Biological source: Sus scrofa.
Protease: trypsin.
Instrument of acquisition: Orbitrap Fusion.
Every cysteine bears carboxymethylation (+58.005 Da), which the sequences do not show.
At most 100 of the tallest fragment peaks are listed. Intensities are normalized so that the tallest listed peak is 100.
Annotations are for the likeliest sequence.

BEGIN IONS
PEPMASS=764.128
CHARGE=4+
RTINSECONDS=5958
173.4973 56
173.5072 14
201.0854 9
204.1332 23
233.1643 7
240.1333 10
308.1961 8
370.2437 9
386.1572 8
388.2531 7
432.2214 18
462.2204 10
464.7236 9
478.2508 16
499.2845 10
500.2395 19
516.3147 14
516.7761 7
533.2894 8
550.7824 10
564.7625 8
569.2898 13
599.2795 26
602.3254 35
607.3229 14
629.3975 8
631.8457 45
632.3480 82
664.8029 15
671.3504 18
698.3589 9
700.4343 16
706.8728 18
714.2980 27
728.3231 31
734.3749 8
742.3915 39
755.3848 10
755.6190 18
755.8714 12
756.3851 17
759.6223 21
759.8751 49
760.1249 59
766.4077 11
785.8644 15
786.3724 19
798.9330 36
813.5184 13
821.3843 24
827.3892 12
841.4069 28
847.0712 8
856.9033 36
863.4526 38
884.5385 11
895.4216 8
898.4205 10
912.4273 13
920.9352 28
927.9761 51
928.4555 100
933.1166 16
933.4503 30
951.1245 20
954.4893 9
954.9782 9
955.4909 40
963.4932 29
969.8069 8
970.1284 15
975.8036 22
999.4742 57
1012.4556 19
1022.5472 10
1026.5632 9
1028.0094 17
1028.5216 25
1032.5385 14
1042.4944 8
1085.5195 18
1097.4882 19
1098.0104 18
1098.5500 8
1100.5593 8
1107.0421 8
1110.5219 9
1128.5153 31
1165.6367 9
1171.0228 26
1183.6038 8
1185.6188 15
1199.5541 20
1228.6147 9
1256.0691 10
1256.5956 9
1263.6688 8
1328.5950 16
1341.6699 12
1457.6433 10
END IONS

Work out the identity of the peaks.
y2+ (204.1332) | y4+ (462.2204) | y5+ (599.2795) | y6+ (728.3231) | y7+ (841.4069) | y8++ (464.7236) | y9+ (999.4742) | y9++ (500.2395) | y10+ (1128.5153) | y10++ (564.7625) | y11+ (1199.5541) | y12+ (1328.5950) | y12++ (664.8029) | y13+ (1457.6433) | y14++ (785.8644) | y15++ (821.3843) | y16++ (856.9033) | y17++ (920.9352) | y20++ (1085.5195) | y24+++ (895.4216) | y25+++ (933.1166) | y26+++ (975.8036) | b3+ (370.2437) | b4+ (499.2845) | b6+ (756.3851) | b9+ (1100.5593) | b9++ (550.7824) | b10++ (607.3229) | b11++ (671.3504) | b12++ (706.8728) | b13++ (742.3915) | b14++ (798.9330) | b15++ (863.4526) | b16++ (927.9761) | b17++ (963.4932) | b18++ (1028.0094) | b20++ (1107.0421) | b26+++ (969.8069) | y17-NH3++ (912.4273) | b2-NH3+ (240.1333) | b8-NH3+ (954.4893) | b12-NH3++ (698.3589) | b17-NH3++ (954.9782) | b20-NH3++ (1098.5500) | p-H2O++++ (759.6223) | p-NH3++++ (759.8751) | int EA (201.0854) | p-NH3++++ 13C (760.1249) | y14++ 13C (786.3724) | y25+++ 13C (933.4503)

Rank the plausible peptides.
KQIEQEKSELQAALEEAEASLEHEEGK
Chance of being right: 99%

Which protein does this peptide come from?
Myosin-4 (MYH4, Q9TV62), residues 1533 to 1559 (shared; other genes: 4).

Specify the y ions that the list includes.
y2, y4, y5, y6, y7, y8, y9, y10, y11, y12, y13, y14, y15, y16, y17, y20, y24, y25 and y26.

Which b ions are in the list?
b3, b4, b6, b9, b10, b11, b12, b13, b14, b15, b16, b17, b18, b20 and b26.

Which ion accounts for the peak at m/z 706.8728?
m/z 706.8728 = b12++; the first 12 residues (KQIEQEKSELQA), charge 2+.